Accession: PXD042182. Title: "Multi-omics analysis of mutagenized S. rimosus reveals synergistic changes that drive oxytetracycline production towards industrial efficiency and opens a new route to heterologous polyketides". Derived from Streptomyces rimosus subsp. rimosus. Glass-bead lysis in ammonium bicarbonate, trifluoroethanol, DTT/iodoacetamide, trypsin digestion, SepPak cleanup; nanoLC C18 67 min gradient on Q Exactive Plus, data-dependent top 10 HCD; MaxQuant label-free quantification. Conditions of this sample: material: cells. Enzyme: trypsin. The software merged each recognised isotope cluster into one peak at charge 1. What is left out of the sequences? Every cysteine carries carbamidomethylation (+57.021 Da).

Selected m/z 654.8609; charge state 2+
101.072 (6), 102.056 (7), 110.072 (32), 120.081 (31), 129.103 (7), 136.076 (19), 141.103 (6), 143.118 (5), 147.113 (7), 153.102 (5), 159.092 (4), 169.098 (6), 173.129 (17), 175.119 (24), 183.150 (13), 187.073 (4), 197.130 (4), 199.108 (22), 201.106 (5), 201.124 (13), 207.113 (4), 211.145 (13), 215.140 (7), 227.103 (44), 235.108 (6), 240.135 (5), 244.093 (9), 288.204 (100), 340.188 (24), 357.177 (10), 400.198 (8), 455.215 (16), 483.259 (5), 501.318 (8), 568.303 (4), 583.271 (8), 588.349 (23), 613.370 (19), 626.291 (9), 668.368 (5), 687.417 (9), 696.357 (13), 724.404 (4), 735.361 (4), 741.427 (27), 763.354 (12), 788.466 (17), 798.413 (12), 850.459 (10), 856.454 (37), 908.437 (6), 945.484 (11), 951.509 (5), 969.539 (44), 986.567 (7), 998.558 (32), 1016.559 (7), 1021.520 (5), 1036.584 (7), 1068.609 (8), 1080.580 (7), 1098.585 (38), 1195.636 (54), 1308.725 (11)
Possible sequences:
1. IPELDQLPDLR 0.99
PTMs: none | Chemical formula: C58H97N15O19 | Precursor error: -1.0 ppm | Bonds covered: 8 of 10 | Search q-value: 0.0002 | Species: Streptomyces rimosus | Measured neutral mass: 1307.707 Da
Ion assignments:
immonium Q	101.072
immonium E	102.056
y1+	175.119
a2+	183.150
internal PE-CO	199.108
b2+	211.145
internal PE	227.103
internal DQ	244.093
y2+	288.204
b3+	340.188
internal LDQ	357.177
internal PELD	455.215
y4-NH3+	483.259
b5+	568.303
internal PELDQ	583.271
y5+	613.370
a6+	668.368
b6+	696.357
y6-NH3+	724.404
y6+	741.427
y7+	856.454
y8+	969.539
b9+	1021.520
y9-H2O+	1080.580
y9+	1098.585
y10+	1195.636
parent+	1308.725